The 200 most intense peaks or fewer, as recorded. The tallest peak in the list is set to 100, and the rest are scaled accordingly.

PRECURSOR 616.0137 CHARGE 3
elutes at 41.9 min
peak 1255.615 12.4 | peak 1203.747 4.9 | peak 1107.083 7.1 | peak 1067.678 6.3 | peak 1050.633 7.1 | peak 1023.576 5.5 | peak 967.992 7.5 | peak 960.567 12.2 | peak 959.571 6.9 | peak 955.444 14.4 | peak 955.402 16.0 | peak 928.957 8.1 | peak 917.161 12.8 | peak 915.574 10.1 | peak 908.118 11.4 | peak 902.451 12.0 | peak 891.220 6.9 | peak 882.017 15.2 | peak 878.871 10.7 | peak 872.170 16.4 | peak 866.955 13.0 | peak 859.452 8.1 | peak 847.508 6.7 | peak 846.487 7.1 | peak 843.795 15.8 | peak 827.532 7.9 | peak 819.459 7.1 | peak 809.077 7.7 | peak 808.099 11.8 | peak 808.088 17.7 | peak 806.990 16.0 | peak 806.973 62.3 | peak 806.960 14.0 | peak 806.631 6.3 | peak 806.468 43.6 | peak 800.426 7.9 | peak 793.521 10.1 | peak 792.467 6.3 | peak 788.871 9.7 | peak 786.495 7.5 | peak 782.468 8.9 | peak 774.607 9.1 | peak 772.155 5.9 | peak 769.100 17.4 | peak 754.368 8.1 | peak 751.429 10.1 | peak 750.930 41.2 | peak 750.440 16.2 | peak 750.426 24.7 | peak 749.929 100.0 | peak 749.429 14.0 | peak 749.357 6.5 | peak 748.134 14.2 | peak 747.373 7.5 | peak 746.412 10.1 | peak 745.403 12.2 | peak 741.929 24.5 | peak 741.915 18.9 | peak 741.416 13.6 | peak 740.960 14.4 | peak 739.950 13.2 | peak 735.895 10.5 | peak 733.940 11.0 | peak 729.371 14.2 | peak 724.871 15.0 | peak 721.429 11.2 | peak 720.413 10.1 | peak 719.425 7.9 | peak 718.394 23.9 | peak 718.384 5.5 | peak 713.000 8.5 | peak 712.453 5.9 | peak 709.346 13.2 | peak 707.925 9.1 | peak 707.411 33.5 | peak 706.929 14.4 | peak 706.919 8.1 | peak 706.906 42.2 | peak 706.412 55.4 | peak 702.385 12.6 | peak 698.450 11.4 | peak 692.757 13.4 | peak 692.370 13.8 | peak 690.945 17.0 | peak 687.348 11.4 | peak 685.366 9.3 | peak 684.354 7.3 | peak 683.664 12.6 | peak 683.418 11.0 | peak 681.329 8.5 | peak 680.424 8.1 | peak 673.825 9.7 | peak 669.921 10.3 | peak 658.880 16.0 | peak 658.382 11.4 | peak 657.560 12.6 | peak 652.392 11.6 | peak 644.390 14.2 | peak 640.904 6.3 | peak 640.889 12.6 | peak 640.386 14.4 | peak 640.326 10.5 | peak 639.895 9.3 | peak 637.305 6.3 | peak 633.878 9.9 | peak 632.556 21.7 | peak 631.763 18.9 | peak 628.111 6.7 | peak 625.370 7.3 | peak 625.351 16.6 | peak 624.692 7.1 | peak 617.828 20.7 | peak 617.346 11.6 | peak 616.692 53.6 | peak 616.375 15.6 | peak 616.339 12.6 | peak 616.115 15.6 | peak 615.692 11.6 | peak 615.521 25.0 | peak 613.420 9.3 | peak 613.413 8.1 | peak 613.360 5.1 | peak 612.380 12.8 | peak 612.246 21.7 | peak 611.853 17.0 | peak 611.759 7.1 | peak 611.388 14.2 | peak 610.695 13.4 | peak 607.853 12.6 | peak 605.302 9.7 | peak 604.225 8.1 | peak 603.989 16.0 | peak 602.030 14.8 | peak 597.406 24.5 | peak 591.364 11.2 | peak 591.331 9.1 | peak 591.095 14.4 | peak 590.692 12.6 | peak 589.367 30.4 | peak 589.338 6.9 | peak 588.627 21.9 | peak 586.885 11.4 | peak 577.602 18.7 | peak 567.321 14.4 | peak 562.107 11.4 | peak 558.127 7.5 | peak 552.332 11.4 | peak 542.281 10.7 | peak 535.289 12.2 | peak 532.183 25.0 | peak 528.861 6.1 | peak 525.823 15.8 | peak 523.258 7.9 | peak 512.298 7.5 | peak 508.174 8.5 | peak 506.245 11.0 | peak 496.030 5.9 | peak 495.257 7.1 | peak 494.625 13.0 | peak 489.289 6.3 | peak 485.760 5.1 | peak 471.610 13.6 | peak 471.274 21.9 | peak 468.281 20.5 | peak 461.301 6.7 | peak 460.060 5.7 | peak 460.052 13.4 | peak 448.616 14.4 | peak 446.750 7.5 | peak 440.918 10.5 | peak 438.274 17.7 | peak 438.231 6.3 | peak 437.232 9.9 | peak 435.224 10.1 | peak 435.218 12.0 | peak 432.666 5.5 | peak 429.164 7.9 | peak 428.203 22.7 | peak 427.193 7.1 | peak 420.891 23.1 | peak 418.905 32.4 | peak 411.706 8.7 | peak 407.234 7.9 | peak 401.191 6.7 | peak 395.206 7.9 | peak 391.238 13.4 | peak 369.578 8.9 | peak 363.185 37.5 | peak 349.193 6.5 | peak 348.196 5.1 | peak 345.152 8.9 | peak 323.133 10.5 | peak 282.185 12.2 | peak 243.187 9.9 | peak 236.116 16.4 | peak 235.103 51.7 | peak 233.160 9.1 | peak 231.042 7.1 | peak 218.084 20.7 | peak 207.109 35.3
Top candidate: SFLSPNQILKLEIKTD (probable)
Modifications: none
Elemental formula: C84H140N20O26
Calculated mass: 1845.0248 Da
Mass error: -3.0 ppm
Intensity explained: 21%
Backbone bonds with an ion: 9 of 15
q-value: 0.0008
Source protein: ATP synthase peripheral stalk subunit OSCP, mitochondrial (Atp5po, Q9DB20)
Order taken from the database: S1-F2, P5-I8, E12-I13, T15-D16
Identified fragments: 207.109 -> a2; 235.103 -> b2; 348.196 -> b3; 363.185 -> y3; 427.193 -> int SPNQ; 435.218 -> b4; 605.302 -> y5; 706.412 -> y12²⁺; 706.919 -> y12²⁺ M+1; 718.394 -> y6; 741.416 -> y13-NH3²⁺; 741.915 -> y13-NH3²⁺ M+1; 749.929 -> y13²⁺; 750.426 -> y13²⁺ M+1; 750.930 -> y13²⁺ M+2; 751.429 -> y13²⁺ M+3; 806.468 -> b14²⁺; 806.973 -> b14²⁺ M+1; 846.487 -> y7; 959.571 -> y8

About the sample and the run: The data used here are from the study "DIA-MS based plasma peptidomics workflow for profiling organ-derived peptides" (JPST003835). Source organism: Mus musculus. Sample details: material: cerebellum; extract: endogenous peptide extract. No protease step here; the peptides were measured undigested. Mass spectrometer: timsTOF HT.